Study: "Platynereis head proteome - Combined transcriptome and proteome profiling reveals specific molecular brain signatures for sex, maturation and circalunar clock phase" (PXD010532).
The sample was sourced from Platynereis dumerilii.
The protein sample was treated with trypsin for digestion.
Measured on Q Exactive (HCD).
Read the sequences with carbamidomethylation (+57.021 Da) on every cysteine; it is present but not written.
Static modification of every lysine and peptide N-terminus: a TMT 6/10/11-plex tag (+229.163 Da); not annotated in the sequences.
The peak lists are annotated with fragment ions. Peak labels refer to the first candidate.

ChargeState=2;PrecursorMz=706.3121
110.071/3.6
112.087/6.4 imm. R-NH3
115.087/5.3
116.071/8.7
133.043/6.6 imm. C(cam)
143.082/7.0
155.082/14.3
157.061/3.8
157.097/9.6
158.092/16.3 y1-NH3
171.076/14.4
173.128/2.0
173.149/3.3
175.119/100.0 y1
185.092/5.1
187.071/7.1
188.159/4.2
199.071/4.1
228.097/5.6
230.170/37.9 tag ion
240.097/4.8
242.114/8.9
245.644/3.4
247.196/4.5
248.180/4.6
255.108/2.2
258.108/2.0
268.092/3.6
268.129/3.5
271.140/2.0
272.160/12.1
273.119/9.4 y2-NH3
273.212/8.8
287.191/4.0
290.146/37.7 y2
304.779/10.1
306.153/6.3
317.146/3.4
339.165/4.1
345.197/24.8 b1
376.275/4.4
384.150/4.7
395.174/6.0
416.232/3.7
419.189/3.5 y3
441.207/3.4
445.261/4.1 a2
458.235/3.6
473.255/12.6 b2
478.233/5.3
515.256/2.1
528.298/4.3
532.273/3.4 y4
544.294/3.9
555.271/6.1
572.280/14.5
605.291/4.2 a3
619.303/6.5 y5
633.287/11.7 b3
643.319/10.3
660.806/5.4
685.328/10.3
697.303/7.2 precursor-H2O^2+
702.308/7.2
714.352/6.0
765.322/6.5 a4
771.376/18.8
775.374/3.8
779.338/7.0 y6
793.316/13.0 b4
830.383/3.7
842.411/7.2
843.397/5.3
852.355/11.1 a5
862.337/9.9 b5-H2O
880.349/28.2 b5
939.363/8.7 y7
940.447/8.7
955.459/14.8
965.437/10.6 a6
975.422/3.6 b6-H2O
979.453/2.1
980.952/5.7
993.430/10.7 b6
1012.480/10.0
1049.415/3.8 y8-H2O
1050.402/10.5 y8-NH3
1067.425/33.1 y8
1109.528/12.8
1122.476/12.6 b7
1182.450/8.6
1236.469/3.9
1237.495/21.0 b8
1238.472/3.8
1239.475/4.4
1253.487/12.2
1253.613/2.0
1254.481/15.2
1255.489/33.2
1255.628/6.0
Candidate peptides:
1. DQCCSIEDR (99%)
Modifications: only the fixed ones | Monoisotopic mass: 1410.6071 Da | Error: +1.8 ppm | Cleavages seen: 8 of 8 | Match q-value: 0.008 | Protein match: Extracellular globin (A0A7T8CLZ0) | Neutral mass: 1410.610 Da | Termini: one end was not made by the enzyme | Order not shown by the fragments: none